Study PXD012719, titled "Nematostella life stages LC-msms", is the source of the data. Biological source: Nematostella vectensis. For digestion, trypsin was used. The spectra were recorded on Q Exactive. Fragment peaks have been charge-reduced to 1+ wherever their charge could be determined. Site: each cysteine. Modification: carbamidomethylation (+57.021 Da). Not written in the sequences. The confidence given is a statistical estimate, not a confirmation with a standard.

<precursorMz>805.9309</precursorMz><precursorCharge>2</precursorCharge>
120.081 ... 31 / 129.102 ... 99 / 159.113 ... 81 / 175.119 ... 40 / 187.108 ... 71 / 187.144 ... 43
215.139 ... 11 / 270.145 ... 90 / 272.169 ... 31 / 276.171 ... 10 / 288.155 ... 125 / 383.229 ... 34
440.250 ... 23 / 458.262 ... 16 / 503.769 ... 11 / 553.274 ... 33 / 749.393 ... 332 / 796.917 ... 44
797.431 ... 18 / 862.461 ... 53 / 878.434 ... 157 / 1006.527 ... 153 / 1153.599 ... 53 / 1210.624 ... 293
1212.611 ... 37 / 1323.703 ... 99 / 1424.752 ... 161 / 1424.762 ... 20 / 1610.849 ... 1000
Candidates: {"SVTIGFKEPVGTYGR": 0.99}
Chemical formula: C73H115N19O22; Precursor error: +0.5 ppm; Explained intensity: 94%; Bond coverage: 9 of 14; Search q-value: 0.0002
Fragment matches: y1 at 175.119; y5 at 553.274; y7 at 749.393; y8 at 878.434; y9 at 1006.527; y9²⁺ at 503.769; y10 at 1153.599; y11 at 1210.624; y12 at 1323.703; y13 at 1424.752; b2 at 187.108; b3 at 288.155; b5 at 458.262; b8 at 862.461; b3-H2O at 270.145; b4-H2O at 383.229; b5-H2O at 440.250; a2 at 159.113; p-H2O²⁺ at 796.917; p at 1610.849; int(TI-CO) at 187.144; int(TI) at 215.139; int(FK) at 276.171; imm(F) at 120.081